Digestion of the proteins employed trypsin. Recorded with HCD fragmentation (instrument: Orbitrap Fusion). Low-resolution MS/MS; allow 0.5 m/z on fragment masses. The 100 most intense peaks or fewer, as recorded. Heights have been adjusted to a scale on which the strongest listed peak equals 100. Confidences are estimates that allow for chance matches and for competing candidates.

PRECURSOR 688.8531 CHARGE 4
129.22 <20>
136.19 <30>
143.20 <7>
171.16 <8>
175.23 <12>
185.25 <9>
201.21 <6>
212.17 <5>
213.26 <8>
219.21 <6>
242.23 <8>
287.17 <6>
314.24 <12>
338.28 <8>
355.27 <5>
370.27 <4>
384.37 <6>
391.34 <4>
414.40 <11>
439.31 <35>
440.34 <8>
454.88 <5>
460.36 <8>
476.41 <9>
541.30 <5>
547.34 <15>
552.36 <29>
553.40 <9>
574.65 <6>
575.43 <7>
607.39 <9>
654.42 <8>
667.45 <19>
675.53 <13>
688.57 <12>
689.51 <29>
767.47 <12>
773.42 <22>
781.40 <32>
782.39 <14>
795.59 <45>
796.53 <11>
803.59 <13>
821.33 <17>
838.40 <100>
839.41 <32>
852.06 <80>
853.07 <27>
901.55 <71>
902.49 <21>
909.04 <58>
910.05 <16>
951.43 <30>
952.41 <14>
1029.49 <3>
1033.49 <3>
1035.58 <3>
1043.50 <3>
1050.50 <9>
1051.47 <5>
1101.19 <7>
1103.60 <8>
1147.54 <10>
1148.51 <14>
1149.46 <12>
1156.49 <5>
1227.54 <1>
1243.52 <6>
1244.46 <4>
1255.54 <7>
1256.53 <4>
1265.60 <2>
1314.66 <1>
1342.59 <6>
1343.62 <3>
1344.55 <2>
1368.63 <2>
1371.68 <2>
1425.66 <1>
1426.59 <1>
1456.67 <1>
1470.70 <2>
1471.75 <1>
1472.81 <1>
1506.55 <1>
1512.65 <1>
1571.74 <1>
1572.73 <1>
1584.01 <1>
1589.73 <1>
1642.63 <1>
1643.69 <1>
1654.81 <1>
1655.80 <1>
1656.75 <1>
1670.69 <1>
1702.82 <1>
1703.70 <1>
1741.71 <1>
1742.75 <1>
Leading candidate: MSLKSPEYPDGRDIIVIGNDITYR (almost certain)
PTMs: none
Formula: C121H194N32O39S
Mass error: -2.5 ppm
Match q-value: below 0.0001
Precursor neutral mass: 2751.383 Da
Residues whose order the peaks leave open: M1-S2, L3-K4, P6-E7, G11-I14
Marked peaks:
175.23  y1 +R
338.28  y2 +Y
439.31  y3 +T
552.36  y4 +I
667.45  y5 +D
781.40  y6 +N
391.34  y6++
838.40  y7 +G
951.43  y8 +I
476.41  y8++
1050.50  y9 +V
909.04  y16++
1103.60  y19++ +PEY
1147.54  y20++ +S
219.21  b2 +MS
460.36  b4 +LK
547.34  b5 +S
773.42  b7 +PE
1033.49  b9 +YP
1148.51  b10 +D
795.59  b14++
852.06  b15++ +I
901.55  b16++ +V
1043.50  b19++ +IGN
1101.19  b20++ +D
821.33  y7-NH3
201.21  b2-H2O
136.19  Y immonium
440.34  y3 iso1
553.40  y4 iso1
782.39  y6 iso1
839.41  y7 iso1
952.41  y8 iso1
1051.47  y9 iso1
1149.46  b10 iso1